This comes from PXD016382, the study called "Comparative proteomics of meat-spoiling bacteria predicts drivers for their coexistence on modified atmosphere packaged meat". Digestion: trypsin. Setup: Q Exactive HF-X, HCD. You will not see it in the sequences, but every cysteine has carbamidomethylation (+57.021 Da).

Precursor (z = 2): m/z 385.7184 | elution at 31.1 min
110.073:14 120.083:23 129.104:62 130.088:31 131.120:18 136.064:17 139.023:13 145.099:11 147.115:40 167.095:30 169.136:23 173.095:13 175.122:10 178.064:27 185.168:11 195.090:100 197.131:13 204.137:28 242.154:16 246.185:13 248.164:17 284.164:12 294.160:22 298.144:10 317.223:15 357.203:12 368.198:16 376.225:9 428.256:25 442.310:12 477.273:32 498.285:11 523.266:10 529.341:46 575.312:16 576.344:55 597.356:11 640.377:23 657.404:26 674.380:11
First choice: GHVTGATK
Confidence: very strong
Lower-ranked matches: n/a
Mods: none
Calculated mass: 769.4083 Da
Mass error: +18.1 ppm
Bond coverage: 6 of 7
Residues whose order the peaks leave open: G5-A6
Peak identities: b(2)+ = 195.090; y(1)-H2O+ = 129.104; y(6)+ = 576.344; y(1)+ = 147.115; y(5)+ = 477.273; y(1)-NH3+ = 130.088; a(2)+ = 167.095; b(3)+ = 294.160; y(2)+ = 248.164; imm. H = 110.073; int AT = 173.095; y(7)++ = 357.203; int AT-CO = 145.099; b(6)+ = 523.266; y(4)+ = 376.225